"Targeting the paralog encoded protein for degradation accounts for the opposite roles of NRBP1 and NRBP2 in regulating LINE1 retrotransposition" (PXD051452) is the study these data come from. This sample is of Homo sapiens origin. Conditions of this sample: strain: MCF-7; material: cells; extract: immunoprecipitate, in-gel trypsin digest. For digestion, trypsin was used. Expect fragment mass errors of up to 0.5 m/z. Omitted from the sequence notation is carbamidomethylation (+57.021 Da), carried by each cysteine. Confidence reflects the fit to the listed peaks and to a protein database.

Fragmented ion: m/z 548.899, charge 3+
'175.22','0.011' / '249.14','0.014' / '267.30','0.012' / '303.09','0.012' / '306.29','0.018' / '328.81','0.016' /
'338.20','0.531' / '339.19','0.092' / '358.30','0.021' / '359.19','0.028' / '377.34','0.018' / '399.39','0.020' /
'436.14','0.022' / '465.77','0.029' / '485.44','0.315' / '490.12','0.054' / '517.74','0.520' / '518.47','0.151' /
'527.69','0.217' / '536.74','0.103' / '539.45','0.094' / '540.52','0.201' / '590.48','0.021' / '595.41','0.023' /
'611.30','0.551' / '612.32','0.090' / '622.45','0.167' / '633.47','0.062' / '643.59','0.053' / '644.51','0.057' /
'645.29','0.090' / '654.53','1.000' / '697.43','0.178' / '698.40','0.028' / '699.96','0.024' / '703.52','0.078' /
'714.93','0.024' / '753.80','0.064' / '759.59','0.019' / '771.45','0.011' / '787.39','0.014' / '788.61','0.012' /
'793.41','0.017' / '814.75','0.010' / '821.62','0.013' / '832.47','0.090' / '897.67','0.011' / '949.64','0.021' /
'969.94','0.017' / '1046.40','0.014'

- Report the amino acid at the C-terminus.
  R, arginine.

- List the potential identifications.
  1) SRDHDYRDM[Oxidation]DYR, 99%

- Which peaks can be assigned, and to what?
  338.20 = y2, 358.30 = y5²⁺, 359.19 = b3, 465.77 = b7²⁺, 517.74 = y7²⁺, 611.30 = b5, 612.32 = b5 isotope, 643.59 = y9²⁺, 645.29 = b10-H2O²⁺, 654.53 = b10²⁺, 697.43 = y5-H2O, 698.40 = y5-H2O isotope

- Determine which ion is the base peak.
  The ion observed at m/z 654.53 is b10²⁺. It represents the first 10 residues (SRDHDYRDMD), charge 2+.